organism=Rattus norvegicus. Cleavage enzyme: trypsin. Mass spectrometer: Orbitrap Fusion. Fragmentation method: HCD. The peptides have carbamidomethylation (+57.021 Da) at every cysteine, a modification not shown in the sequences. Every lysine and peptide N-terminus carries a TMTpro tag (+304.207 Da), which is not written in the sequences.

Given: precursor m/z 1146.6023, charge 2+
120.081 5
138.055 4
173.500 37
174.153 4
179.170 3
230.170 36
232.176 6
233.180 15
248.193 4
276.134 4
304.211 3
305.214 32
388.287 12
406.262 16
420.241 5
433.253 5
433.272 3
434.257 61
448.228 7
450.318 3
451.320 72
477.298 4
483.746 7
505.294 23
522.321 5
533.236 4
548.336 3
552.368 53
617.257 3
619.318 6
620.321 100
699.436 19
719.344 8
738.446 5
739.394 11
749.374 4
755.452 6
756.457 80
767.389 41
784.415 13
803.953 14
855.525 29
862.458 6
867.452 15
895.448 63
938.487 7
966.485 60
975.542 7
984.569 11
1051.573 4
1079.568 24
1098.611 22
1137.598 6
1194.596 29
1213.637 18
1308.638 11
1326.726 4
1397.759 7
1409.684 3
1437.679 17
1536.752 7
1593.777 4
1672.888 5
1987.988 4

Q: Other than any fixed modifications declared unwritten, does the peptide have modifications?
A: None to report.

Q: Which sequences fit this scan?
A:
* EADFQAIDNEVGFTK	high

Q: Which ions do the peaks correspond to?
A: 620.321 [b3], 756.457 [y4], 451.320 [y1], 895.448 [b5], 434.257 [b1], 966.485 [b6], 552.368 [y2], 767.389 [b4], 305.214 [cleaved tag], 1194.596 [b8], 855.525 [y5], 1079.568 [b7], 505.294 [b2], 1098.611 [y7], 699.436 [y3], 1213.637 [y8], 1437.679 [b10], 406.262 [a1], 867.452 [a5], 1308.638 [b9], 984.569 [y6], 739.394 [a4], 1397.759 [y10], 938.487 [a6], 1536.752 [b11], 1137.598 [parent-H2O++], 1672.888 [y12], 120.081 [imm F], 738.446 [y4-H2O], 749.374 [b4-H2O], 477.298 [a2], 276.134 [internal-FQ], 1326.726 [y9], 1051.573 [a7], 1593.777 [b12], 1409.684 [a10]